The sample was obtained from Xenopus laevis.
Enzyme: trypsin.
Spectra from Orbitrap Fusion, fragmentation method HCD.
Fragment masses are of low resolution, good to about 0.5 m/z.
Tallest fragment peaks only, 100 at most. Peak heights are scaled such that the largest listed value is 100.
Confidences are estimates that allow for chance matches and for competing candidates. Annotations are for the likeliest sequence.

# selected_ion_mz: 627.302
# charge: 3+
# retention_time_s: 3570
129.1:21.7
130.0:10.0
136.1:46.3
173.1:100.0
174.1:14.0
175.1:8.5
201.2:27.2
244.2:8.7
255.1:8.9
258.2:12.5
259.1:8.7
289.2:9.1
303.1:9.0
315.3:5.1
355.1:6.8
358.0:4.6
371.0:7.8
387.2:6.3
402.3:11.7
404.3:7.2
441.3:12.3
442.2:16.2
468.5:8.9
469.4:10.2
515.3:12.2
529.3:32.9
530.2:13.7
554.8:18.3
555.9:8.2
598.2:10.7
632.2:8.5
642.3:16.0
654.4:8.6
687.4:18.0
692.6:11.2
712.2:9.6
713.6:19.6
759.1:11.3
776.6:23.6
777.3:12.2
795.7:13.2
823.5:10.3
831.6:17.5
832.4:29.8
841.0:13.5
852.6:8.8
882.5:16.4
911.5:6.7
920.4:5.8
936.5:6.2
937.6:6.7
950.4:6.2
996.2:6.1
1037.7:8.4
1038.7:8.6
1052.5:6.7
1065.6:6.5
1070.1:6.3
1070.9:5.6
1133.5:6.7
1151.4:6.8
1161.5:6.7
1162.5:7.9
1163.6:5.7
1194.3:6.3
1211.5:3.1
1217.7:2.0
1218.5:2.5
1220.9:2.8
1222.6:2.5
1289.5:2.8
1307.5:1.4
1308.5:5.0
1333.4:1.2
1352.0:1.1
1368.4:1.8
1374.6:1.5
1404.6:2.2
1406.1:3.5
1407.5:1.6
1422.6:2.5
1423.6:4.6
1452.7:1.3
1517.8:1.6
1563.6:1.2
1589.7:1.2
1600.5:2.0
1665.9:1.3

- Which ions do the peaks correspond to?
  404.3 y3, 936.5 y8, 1065.6 y9, 1307.5 y11, 654.4 y11²⁺, 1422.6 y12, 712.2 y12²⁺, 776.6 y13²⁺, 201.2 b2, 129.1 y1-H2O, 258.2 y2-H2O, 387.2 y3-NH3, 1404.6 y12-H2O, 831.6 y14-H2O²⁺, 441.3 b4-NH3, 173.1 a2

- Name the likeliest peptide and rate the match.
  {"SLQEDLEEAGKEFQEK": 0.99}

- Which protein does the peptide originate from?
  RNA cytidine acetyltransferase (NAT10, A0A974D1F3), residues 1057 to 1072 (other genes whose proteins hold it: 2).

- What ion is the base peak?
  Assignment for m/z 173.1: a2, i.e. the first 2 residues (SL), charge 1+, minus CO.

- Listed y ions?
  y3, y8, y9, y11, y12 and y13.